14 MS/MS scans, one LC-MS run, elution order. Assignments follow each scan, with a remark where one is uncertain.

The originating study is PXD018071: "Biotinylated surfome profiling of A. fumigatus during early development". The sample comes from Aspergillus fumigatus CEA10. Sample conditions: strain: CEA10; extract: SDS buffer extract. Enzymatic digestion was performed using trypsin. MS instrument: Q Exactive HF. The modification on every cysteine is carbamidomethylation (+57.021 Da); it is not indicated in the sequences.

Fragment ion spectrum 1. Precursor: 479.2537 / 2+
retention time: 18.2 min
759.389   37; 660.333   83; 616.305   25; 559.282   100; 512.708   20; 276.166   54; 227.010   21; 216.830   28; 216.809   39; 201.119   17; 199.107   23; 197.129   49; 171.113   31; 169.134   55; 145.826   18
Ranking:
* TPVTPGETR 99%
Precursor mass error: +0.1 ppm
Explained intensity: 66%
Taxon: Aspergillus fumigatus
Termini: one end was not made by the enzyme
Order not fixed by the main ion series: T1-P2, P5-E7, T8-R9
Fragment matches:
m/z 559.282: y5
m/z 660.333: y6
m/z 169.134: int. PV-28
m/z 276.166: y2
m/z 197.129: int. PV
m/z 171.113: a2
m/z 199.107: b2

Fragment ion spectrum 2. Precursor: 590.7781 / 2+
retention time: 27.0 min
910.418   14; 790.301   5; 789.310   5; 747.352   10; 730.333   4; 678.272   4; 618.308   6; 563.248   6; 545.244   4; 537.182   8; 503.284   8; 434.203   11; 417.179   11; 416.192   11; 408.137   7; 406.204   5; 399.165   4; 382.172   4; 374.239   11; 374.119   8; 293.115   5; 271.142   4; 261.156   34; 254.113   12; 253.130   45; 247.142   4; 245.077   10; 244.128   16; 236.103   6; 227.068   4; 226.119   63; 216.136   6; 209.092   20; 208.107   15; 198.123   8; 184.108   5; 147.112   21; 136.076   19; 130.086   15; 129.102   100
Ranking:
* [Formyl]-NKYEDEINK 90%
Precursor mass error: +0.7 ppm
Explained intensity: 74%
Order not fixed by the main ion series: N1-K2
Fragment matches:
m/z 129.102: y1-18
m/z 253.130: b2-18
m/z 261.156: y2
m/z 147.112: y1
m/z 136.076: imm. Y
m/z 244.128: y2-17
m/z 130.086: y1-17
m/z 910.418: y7
m/z 254.113: b2-17
m/z 416.192: b3-18
m/z 434.203: b3
m/z 417.179: b3-17
m/z 374.239: y3
m/z 747.352: y6
m/z 245.077: int. ED
m/z 374.119: int. EDE
m/z 537.182: int. YEDE
m/z 503.284: y4
m/z 408.137: int. YED
m/z 618.308: y5
m/z 563.248: b4
m/z 789.310: b6-18
m/z 293.115: int. YE
m/z 406.204: a3
m/z 271.142: b2
m/z 678.272: b5
m/z 730.333: y6-17
m/z 227.068: int. ED-18

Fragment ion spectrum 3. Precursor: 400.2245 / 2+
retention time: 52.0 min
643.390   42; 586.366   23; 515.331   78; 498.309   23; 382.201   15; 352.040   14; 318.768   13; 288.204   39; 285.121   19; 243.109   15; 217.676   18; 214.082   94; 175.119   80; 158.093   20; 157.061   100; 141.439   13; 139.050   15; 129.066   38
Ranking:
* [Formyl]-GAGANILR 90%
Precursor mass error: -0.4 ppm
Explained intensity: 89%
Taxon: Aspergillus fumigatus
Order not fixed by the main ion series: G1-A2, N5-I6
Fragment matches:
m/z 157.061: b2
m/z 214.082: b3
m/z 175.119: y1
m/z 515.331: y4
m/z 643.390: y6
m/z 288.204: y2
m/z 129.066: a2
m/z 498.309: y4-17
m/z 586.366: y5
m/z 158.093: y1-17
m/z 285.121: b4
m/z 243.109: int. GAN
m/z 139.050: b2-18

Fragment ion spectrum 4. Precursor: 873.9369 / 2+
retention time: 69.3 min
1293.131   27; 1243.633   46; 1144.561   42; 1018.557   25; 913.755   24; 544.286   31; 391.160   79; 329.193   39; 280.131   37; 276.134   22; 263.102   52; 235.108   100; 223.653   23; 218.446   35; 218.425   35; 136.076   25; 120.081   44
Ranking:
* DFQIVGDDLTVTNPGR 90%
Precursor mass error: +0.5 ppm
Explained intensity: 66%
Taxon: Aspergillus fumigatus
Termini: one end was not made by the enzyme
Order not fixed by the main ion series: D1-F2, G6-V11, T12-N13, P14-R16
Fragment matches:
m/z 235.108: a2
m/z 391.160: b3
m/z 263.102: b2
m/z 1243.633: y12
m/z 120.081: imm. F
m/z 1144.561: y11
m/z 329.193: y3
m/z 544.286: y5
m/z 276.134: int. FQ

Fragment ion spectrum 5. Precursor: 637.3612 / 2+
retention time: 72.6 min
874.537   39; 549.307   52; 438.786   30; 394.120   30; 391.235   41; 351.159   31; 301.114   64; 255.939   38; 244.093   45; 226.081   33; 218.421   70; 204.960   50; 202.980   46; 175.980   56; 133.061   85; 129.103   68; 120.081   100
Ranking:
* DQGVLLVTGPFK 90%
Precursor mass error: +0.0 ppm
Explained intensity: 50%
Taxon: Aspergillus fumigatus
Termini: one end was not made by the enzyme
Order not fixed by the main ion series: D1-Q2, L5-V7, T8-G9, P10-K12
Fragment matches:
m/z 120.081: imm. F
m/z 129.103: y1-18
m/z 301.114: b3
m/z 549.307: y5
m/z 244.093: b2
m/z 391.235: y3
m/z 874.537: y8
m/z 226.081: b2-18

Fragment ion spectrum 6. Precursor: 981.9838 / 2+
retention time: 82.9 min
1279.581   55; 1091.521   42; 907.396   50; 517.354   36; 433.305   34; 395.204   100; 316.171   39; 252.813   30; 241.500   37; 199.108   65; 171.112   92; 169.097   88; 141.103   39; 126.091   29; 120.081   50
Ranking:
* GIPTPAFSTALSFYDGYR 90%
Precursor mass error: +0.4 ppm
Explained intensity: 74%
Taxon: Aspergillus fumigatus
Termini: one end was not made by the enzyme
Order not fixed by the main ion series: G1-I2, P3-F7, S8-T9, A10-L11, S12-D15, G16-R18
Fragment matches:
m/z 395.204: y3
m/z 171.112: b2
m/z 169.097: int. PA
m/z 199.108: int. PT
m/z 1279.581: y11
m/z 907.396: y7
m/z 120.081: imm. F
m/z 1091.521: y9
m/z 141.103: int. PA-28

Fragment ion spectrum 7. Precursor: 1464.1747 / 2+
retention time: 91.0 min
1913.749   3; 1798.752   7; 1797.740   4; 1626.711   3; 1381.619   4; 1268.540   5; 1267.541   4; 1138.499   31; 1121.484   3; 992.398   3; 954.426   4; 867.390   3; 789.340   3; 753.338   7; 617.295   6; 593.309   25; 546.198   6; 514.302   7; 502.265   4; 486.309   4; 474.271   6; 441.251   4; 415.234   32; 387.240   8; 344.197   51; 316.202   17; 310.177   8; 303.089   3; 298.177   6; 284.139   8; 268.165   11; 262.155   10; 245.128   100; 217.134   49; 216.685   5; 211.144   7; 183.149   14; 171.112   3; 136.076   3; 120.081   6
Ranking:
* AVPFVPISGFNGDN[Deamidated]MLEPSSNCPWYK 50%
* AVPFVPISGFN[Deamidated]GDNMLEPSSNCPWYK 40%
Fragment matches under the best match:
m/z 344.197: int. VPF
m/z 415.234: b4
m/z 1138.499: y9
m/z 593.309: y4
m/z 268.165: b3
m/z 387.240: a4
m/z 310.177: y2
m/z 514.302: b5
m/z 753.338: y5
m/z 1798.752: y15
m/z 120.081: imm. F
m/z 298.177: int. PIS
m/z 546.198: int. PSSNC
m/z 1268.540: y10 M+1
m/z 1267.541: y10
m/z 954.426: y7
m/z 502.265: int. PISGF
m/z 486.309: a5
m/z 441.251: int. PFVP
m/z 1121.484: y9-17
m/z 136.076: imm. Y
m/z 171.112: b2
m/z 867.390: y6
m/z 1626.711: y13

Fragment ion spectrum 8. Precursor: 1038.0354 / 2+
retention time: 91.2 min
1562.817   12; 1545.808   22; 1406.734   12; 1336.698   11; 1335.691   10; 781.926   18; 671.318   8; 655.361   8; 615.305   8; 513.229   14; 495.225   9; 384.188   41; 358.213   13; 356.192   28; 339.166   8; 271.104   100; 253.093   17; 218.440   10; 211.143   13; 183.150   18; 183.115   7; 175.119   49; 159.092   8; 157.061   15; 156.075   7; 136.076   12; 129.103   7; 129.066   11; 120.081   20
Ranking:
* [Formyl]-QNLEPLFEQYINNLRR 40%
Fragment matches:
m/z 271.104: b2
m/z 175.119: y1
m/z 384.188: b3
m/z 356.192: a3
m/z 1545.808: y12-17
m/z 120.081: imm. F
m/z 781.926: y12(2+)
m/z 183.150: int. PL-28
m/z 253.093: b2-18
m/z 157.061: b1
m/z 513.229: b4
m/z 211.143: int. PL
m/z 358.213: int. PLF
m/z 136.076: imm. Y
m/z 129.066: a1
m/z 1336.698: y10-17 M+1
m/z 1335.691: y10-17
m/z 655.361: y5-17

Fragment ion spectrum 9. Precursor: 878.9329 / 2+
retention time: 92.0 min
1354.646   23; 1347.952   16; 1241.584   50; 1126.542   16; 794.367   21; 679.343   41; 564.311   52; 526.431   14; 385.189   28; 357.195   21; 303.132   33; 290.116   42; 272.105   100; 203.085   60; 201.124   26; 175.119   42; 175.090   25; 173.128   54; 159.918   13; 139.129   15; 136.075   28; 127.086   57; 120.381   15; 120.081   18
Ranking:
* AMSILNSFVN[Deamidated]DIFER 90%
* AMSILN[Deamidated]SFVNDIFER 5%
Too few site-determining ions to place the modification firmly.
Precursor mass error: +0.6 ppm
Explained intensity: 72%
Taxon: Aspergillus fumigatus
Order not fixed by the main ion series: A1-M2, N6-V9, I12-E14
Fragment matches under the best match:
m/z 272.105: b3-18
m/z 203.085: b2
m/z 173.128: int. SI-28
m/z 564.311: y4
m/z 1241.584: y10
m/z 175.119: y1
m/z 290.116: b3
m/z 679.343: y5
m/z 385.189: b4-18
m/z 201.124: int. SI
m/z 175.090: a2
m/z 1354.646: y11
m/z 794.367: y6
m/z 120.081: imm. F

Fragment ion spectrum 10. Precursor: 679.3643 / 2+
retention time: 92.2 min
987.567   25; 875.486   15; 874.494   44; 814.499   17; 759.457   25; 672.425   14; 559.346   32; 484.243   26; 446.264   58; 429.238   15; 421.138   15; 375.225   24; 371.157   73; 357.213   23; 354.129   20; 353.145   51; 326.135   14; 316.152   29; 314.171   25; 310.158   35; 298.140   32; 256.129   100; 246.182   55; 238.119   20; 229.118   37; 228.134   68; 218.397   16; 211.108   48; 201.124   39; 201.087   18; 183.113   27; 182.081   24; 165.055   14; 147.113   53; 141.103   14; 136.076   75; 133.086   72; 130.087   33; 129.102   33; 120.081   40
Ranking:
* [Formyl]-NLDLDSIIAEVK 70%
Fragment matches:
m/z 256.129: b2
m/z 371.157: b3
m/z 228.134: a2
m/z 446.264: y4
m/z 246.182: y2
m/z 147.113: y1
m/z 353.145: b3-18
m/z 874.494: y8
m/z 201.124: int. SI
m/z 229.118: int. LD
m/z 130.087: y1-17
m/z 129.102: y1-18
m/z 559.346: y5
m/z 298.140: int. LDS-18
m/z 316.152: int. LDS
m/z 183.113: int. SI-18
m/z 484.243: b4
m/z 314.171: int. IAE
m/z 759.457: y7
m/z 987.567: y9
m/z 375.225: y3
m/z 357.213: y3-18
m/z 238.119: b2-18
m/z 354.129: b3-17
m/z 201.087: int. AE
m/z 429.238: y4-17
m/z 672.425: y6

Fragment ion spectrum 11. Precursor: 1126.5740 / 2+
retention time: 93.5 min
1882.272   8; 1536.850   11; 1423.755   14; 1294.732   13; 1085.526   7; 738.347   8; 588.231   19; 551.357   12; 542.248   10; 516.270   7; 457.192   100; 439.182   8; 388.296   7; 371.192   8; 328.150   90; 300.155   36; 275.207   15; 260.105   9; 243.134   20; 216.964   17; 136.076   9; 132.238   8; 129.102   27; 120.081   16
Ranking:
* [Formyl]-ADLEMQIESLTEELAYLKK 85%
Precursor mass error: +1.8 ppm
Explained intensity: 83%
Taxon: Homo sapiens
Order not fixed by the main ion series: A1-L3, S9-A15
Fragment matches:
m/z 457.192: b4
m/z 328.150: b3
m/z 300.155: a3
m/z 129.102: y1-18
m/z 243.134: int. LE
m/z 588.231: b5
m/z 275.207: y2
m/z 1423.755: y12
m/z 1294.732: y11
m/z 551.357: y4
m/z 1536.850: y13
m/z 260.105: int. MQ
m/z 136.076: imm. Y
m/z 371.192: int. QIE
m/z 439.182: b4-18
m/z 388.296: y3

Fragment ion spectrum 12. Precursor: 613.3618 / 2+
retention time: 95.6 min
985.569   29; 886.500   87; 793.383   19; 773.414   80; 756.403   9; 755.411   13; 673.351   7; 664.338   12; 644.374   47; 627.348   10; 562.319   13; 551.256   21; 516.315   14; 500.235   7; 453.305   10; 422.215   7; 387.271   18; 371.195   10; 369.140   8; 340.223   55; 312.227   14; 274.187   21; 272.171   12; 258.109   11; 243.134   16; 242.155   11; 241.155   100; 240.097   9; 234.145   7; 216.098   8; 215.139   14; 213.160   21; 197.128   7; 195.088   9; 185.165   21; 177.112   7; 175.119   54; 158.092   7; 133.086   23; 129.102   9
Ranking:
* [Formyl]-IVVLEQELVR 90%
Precursor mass error: +1.0 ppm
Explained intensity: 76%
Taxon: Aspergillus fumigatus
Order not fixed by the main ion series: I1-V2
Fragment matches:
m/z 241.155: b2
m/z 886.500: y7
m/z 773.414: y6
m/z 340.223: b3
m/z 175.119: y1
m/z 644.374: y5
m/z 985.569: y8
m/z 274.187: y2
m/z 213.160: a2
m/z 387.271: y3
m/z 243.134: int. LE
m/z 516.315: y4
m/z 215.139: int. LE-28
m/z 312.227: a3
m/z 755.411: y6-18
m/z 258.109: int. EQ
m/z 453.305: b4
m/z 627.348: y5-17
m/z 371.195: int. LEQ
m/z 240.097: int. EQ-18
m/z 158.092: y1-17
m/z 500.235: int. LEQE

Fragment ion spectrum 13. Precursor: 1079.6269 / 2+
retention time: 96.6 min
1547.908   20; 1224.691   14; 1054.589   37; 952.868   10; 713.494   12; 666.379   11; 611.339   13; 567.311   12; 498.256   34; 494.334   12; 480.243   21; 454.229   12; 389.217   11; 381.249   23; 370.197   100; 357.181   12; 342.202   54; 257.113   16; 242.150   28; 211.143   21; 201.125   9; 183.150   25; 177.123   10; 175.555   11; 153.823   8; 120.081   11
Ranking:
* [Formyl]-LDLQIPIIGIPIQDLVNQK 40%
Fragment matches:
m/z 370.197: b3
m/z 342.202: a3
m/z 1054.589: y9
m/z 498.256: b4
m/z 242.150: int. LQ
m/z 183.150: int. IP-28
m/z 381.249: int. PIIG
m/z 211.143: int. IP
m/z 480.243: b4-18
m/z 1547.908: y14
m/z 257.113: b2
m/z 1224.691: y11
m/z 611.339: b5
m/z 454.229: int. PIQD
m/z 494.334: int. PIIGI
m/z 567.311: int. PIQDL
m/z 666.379: int. PIQDLV
m/z 389.217: y3

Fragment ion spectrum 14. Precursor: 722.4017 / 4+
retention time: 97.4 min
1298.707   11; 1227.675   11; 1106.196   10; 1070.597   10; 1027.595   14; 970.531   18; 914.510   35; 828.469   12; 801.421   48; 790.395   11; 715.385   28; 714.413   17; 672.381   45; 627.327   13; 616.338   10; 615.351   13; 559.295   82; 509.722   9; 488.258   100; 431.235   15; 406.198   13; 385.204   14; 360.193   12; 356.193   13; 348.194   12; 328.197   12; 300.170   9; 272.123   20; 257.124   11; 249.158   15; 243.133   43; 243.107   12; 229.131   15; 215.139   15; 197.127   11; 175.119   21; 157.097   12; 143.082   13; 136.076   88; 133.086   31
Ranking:
* VGAGAPVYLAAVLEYLAAEILELAGNAAR at M+1 99%
Explained intensity: 84%
Taxon: Aspergillus fumigatus
Order not fixed by the main ion series: V1-G2, A3-A5, P6-Y8, V12-L16, A18-E19, N26-A28
Fragment matches:
m/z 488.258: y5
m/z 136.076: imm. Y
m/z 559.295: y6
m/z 801.421: y8
m/z 672.381: y7
m/z 243.133: int. LE
m/z 914.510: y9
m/z 715.385: b8
m/z 175.119: y1
m/z 272.123: int. AAE
m/z 970.531: b11
m/z 215.139: int. LE-28
m/z 229.131: y2-17
m/z 431.235: y4
m/z 1027.595: y10
m/z 143.082: int. AA
m/z 406.198: int. LEY
m/z 356.193: b5
m/z 615.351: int. PVYLAA
m/z 348.194: int. YLA
m/z 828.469: b9
m/z 328.197: a5
m/z 360.193: int. PVY
m/z 243.107: int. AGN
m/z 157.097: b2
m/z 1227.675: y12
m/z 197.127: int. PV
m/z 257.124: int. NAA
m/z 1298.707: y13
m/z 300.170: y3-17